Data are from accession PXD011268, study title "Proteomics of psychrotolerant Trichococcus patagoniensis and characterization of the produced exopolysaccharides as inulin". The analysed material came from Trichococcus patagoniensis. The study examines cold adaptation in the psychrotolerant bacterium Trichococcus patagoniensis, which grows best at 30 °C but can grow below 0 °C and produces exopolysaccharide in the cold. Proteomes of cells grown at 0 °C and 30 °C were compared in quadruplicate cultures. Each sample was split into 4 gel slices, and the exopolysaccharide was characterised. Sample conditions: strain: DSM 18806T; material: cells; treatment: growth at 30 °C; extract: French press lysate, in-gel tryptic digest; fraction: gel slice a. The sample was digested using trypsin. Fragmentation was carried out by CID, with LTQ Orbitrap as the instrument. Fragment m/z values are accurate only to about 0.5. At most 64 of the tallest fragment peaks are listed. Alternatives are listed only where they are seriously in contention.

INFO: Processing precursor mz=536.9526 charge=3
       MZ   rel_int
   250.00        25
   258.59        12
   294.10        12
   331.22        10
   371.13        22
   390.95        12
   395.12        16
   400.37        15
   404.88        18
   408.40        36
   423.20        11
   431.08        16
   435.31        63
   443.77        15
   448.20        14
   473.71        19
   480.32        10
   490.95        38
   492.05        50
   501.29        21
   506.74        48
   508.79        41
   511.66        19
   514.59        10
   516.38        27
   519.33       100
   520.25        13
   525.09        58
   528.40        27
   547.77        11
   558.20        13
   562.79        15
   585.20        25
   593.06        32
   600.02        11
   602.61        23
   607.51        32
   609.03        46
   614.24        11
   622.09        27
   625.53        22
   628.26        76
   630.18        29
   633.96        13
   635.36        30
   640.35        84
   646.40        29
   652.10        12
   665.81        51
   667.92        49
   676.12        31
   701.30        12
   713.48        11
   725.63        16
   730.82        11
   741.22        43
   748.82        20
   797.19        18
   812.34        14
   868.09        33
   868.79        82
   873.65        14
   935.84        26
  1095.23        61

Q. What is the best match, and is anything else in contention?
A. TGVFTGAYAINPVNGK
Probability correct: 0.99

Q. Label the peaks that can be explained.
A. y7^2 at 371.13; b10^2 at 490.95; y12^2 at 602.61; y6 at 628.26; b13^2 at 646.40; y13^2 at 676.12; y14^2 at 725.63; y7 at 741.22; b8 at 797.19; y8 at 812.34; b11 at 1095.23

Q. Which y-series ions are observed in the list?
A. y6, y7, y8, y12, y13 and y14.

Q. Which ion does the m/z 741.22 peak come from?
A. m/z 741.22: y7, the last 7 residues (INPVNGK), charge 1+.

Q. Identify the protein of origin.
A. Leucine--tRNA ligase (leuS, A0A2T5IKM5), residues 301 to 316.